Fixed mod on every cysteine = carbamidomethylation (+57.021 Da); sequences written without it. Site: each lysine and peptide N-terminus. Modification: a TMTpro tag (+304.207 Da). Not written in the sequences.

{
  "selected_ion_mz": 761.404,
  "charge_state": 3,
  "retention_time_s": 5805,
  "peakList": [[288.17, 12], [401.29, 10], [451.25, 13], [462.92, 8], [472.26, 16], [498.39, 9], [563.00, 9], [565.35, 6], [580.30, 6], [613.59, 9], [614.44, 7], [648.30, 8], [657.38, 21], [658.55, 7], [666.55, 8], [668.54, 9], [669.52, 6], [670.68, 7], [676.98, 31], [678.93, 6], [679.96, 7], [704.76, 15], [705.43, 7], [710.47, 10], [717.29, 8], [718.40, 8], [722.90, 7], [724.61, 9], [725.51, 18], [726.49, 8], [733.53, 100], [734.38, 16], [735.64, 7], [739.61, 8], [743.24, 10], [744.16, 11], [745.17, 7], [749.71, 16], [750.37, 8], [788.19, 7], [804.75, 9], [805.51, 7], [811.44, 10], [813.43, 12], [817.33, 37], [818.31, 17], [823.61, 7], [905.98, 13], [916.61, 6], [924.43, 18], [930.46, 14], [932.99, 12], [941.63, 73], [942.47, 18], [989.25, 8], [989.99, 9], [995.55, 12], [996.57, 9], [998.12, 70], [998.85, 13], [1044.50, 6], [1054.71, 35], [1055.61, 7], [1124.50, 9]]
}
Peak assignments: 288.17 [y2], 401.29 [y3], 472.26 [y4], 657.38 [y6], 817.33 [y7], 930.46 [y8], 1044.50 [y9], 580.30 [y10²⁺], 679.96 [y12²⁺], 811.44 [b4], 924.43 [b5], 995.55 [b6], 498.39 [b6²⁺], 1124.50 [b7], 676.98 [b9²⁺], 733.53 [b10²⁺], 813.43 [b11²⁺], 905.98 [b13²⁺], 941.63 [b14²⁺], 998.12 [b15²⁺], 1054.71 [b16²⁺], 658.55 [y6 M+1], 818.31 [y7 M+1], 996.57 [b6 M+1]
Candidates, best first:
- MLDFLAENNLCGQAILR	very likely
Mods: only the fixed ones | Chemical formula: C93[13C]7H165N25[15N]2O29S2 | Calculated monoisotopic mass: 2281.1883 Da | Matched intensity: 60% | Bonds covered: 12 of 16 | Protein match: WASH complex subunit 5 (WASHC5, Q12768) | Protein positions: 1-17 | Species: Homo sapiens | Order not fixed by the main ion series: M1-F4, G12-Q13

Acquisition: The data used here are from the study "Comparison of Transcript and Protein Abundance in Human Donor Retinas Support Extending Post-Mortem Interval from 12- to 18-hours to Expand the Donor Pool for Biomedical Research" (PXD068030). The sample is from Homo sapiens. Sample details: material: retina (macular punch inferior to fovea); mixed in multiplex: post-mortem interval 12 h and 18 h, 7 donors; fraction: high pH fraction 31% acetonitrile. The proteins were cleaved with trypsin. Tandem mass spectra were obtained on Orbitrap Eclipse by means of CID fragmentation. Low-resolution MS/MS; allow 0.5 m/z on fragment masses.